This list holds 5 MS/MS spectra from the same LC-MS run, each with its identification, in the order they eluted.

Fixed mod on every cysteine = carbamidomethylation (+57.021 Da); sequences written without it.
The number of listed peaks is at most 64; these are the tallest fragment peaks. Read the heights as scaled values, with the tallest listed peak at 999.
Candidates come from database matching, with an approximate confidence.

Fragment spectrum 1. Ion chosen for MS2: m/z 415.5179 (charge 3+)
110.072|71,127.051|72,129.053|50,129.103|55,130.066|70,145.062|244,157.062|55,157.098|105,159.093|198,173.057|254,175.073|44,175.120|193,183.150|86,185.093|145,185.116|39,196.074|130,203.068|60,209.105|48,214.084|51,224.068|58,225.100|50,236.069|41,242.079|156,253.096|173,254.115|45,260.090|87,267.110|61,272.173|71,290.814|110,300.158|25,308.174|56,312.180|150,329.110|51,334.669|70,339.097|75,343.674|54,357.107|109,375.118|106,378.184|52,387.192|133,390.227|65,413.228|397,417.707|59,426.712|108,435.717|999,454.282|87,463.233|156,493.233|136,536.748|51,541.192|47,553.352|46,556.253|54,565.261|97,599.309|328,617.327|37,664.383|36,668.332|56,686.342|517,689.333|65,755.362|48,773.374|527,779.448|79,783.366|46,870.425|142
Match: N(+0.98)GSDPSSWTHR
How sure: 0.99
Calculated monoisotopic mass: 1243.5218 Da | Intensity explained: 74% | Taxon: Homo sapiens
Matched peaks: 110.072 is immonium H | 145.062 is a(2) | 157.062 is int(SS-H2O) | 157.098 is int(PS-CO) | 159.093 is immonium W | 173.057 is b(2) | 175.073 is int(SS) | 175.120 is y(1) | 185.093 is int(PS) | 203.068 is int(SD) | 242.079 is b(3)-H2O | 260.090 is b(3) | 300.158 is y(4)^2 | 312.180 is y(2) | 334.669 is y(5)-H2O^2 | 343.674 is y(5)^2 | 357.107 is b(4)-H2O | 375.118 is b(4) | 378.184 is y(6)-H2O^2 | 387.192 is y(6)^2 | 413.228 is y(3) | 426.712 is y(7)-H2O^2 | 435.717 is y(7)^2 | 493.233 is y(8)^2 | 536.748 is y(9)^2 | 541.192 is b(6)-H2O | 556.253 is y(10)-H2O^2 | 565.261 is y(10)^2 | 599.309 is y(4) | 668.332 is y(5)-H2O | 686.342 is y(5) | 755.362 is y(6)-H2O | 773.374 is y(6) | 870.425 is y(7)

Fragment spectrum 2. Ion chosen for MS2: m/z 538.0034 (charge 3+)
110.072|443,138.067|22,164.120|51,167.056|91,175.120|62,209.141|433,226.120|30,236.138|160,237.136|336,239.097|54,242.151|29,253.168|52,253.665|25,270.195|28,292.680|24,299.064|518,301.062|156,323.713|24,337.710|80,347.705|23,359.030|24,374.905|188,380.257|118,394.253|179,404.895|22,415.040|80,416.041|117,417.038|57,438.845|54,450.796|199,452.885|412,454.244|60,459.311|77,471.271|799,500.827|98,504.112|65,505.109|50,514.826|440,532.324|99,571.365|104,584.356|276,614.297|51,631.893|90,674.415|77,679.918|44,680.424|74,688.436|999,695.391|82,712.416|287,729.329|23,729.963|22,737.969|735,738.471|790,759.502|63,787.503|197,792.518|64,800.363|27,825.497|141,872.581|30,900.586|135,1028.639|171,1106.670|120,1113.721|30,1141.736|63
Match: HVIRPAILQLPQAR
How sure: 0.99
Calculated monoisotopic mass: 1610.9733 Da | Intensity explained: 74% | Taxon: Homo sapiens
Matched peaks: 110.072 is immonium H | 175.120 is y(1) | 209.141 is a(2) | 226.120 is int(PQ) | 236.138 is y(4)^2 | 237.136 is b(2) | 242.151 is int(LQ) | 253.665 is b(4)^2 | 270.195 is int(IR) | 292.680 is y(5)^2 | 337.710 is b(6)^2 | 394.253 is b(7)^2 | 450.796 is b(8)^2 | 454.244 is y(4)-NH3 | 471.271 is y(4) | 514.826 is b(9)^2 | 532.324 is precursor-NH3^3 | 571.365 is b(10)^2 | 584.356 is y(5) | 631.893 is y(11)^2 | 674.415 is b(6) | 679.918 is y(12)-NH3^2 | 688.436 is y(12)^2 | 695.391 is y(6)-NH3 | 712.416 is y(6) | 737.969 is y(13)^2 | 738.471 is y(13)^2 M+1 | 759.502 is a(7) | 787.503 is b(7) | 825.497 is y(7) | 900.586 is b(8) | 1028.639 is b(9) | 1106.670 is y(10) | 1141.736 is b(10)

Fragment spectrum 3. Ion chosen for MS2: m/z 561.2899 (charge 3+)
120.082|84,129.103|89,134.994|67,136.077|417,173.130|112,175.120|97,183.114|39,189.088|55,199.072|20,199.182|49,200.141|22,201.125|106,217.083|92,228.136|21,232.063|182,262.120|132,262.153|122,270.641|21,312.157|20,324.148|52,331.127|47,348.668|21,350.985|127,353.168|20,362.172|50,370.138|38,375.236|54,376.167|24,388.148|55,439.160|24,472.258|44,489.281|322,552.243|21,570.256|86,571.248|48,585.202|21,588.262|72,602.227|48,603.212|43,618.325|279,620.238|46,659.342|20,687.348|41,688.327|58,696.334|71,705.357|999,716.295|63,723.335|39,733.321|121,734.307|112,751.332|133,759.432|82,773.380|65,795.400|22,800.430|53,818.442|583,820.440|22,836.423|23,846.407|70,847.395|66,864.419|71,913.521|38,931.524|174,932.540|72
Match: ISEGNSYLLSENLSR
How sure: 0.99
Calculated monoisotopic mass: 1680.8319 Da | Intensity explained: 74% | Taxon: Homo sapiens
Matched peaks: 136.077 is immonium Y | 173.130 is a(2) | 175.120 is y(1) | 183.114 is b(2)-H2O | 189.088 is int(SE-CO) | 199.072 is int(SE-H2O) | 200.141 is int(NL-CO) | 201.125 is b(2) | 217.083 is int(SE) | 228.136 is int(NL) | 262.153 is y(2) | 312.157 is b(3)-H2O | 331.127 is int(SEN) | 375.236 is y(3) | 388.148 is int(SEGN) | 472.258 is y(4)-NH3 | 489.281 is y(4) | 570.256 is b(6)-H2O | 588.262 is b(6) | 618.325 is y(5) | 687.348 is y(6)-H2O | 688.327 is y(6)-NH3 | 705.357 is y(6) | 723.335 is a(7) | 733.321 is b(7)-H2O | 734.307 is b(7)-NH3 | 751.332 is b(7) | 800.430 is y(7)-H2O | 818.442 is y(7) | 836.423 is a(8) | 846.407 is b(8)-H2O | 847.395 is b(8)-NH3 | 864.419 is b(8) | 913.521 is y(8)-H2O | 931.524 is y(8)

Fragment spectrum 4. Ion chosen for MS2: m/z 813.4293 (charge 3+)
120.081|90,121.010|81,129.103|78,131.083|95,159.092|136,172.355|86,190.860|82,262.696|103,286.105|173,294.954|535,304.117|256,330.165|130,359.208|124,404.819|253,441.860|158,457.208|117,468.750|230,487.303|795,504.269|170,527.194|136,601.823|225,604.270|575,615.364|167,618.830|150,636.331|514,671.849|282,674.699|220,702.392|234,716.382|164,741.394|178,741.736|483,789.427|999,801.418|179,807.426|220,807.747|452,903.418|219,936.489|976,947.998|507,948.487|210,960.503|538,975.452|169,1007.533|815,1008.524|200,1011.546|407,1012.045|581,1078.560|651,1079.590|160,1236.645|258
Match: TDSIKNTSLIESAAAFSSQPSRK
How sure: 0.99
Calculated monoisotopic mass: 2437.2449 Da | Intensity explained: 65% | Taxon: Homo sapiens
Matched peaks: 120.081 is immonium F | 129.103 is y(1)-H2O | 286.105 is b(3)-H2O | 304.117 is b(3) | 468.750 is y(8)^2 | 487.303 is y(4) | 504.269 is y(9)^2 | 601.823 is b(11)^2 | 615.364 is y(5) | 618.830 is y(12)^2 | 636.331 is b(12)-H2O^2 | 671.849 is b(13)-H2O^2 | 702.392 is y(6) | 716.382 is b(14)^2 | 789.427 is y(7) | 807.426 is precursor-H2O^3 | 807.747 is precursor-NH3^3 | 936.489 is y(8) | 960.503 is b(9) | 1007.533 is y(9) | 1011.546 is y(19)^2 | 1012.045 is y(19)^2 M+1 | 1078.560 is y(10) | 1236.645 is y(12)

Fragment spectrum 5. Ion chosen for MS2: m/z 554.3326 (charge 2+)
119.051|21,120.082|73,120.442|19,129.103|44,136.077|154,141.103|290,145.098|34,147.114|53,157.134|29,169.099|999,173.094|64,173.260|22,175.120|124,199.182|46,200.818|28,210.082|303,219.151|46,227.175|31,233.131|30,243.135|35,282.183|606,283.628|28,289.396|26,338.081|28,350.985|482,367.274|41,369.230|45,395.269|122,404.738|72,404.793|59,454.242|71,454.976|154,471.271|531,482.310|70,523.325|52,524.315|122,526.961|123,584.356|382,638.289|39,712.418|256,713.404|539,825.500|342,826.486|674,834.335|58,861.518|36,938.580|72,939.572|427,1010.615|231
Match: PAILQ(+0.98)LPQAR
How sure: 0.99
Calculated monoisotopic mass: 1106.6448 Da | Intensity explained: 64% | Taxon: Homo sapiens
Matched peaks: 141.103 is a(2) | 169.099 is b(2) | 175.120 is y(1) | 243.135 is int(LQ(+0.98)) | 282.183 is b(3) | 367.274 is a(4) | 395.269 is b(4) | 454.242 is y(4)-NH3 | 471.271 is y(4) | 524.315 is b(5) | 584.356 is y(5) | 713.404 is y(6) | 826.486 is y(7) | 939.572 is y(8) | 1010.615 is y(9)

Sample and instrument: Sample from Homo sapiens. The protein sample was treated with trypsin for digestion. Fragmentation | HCD.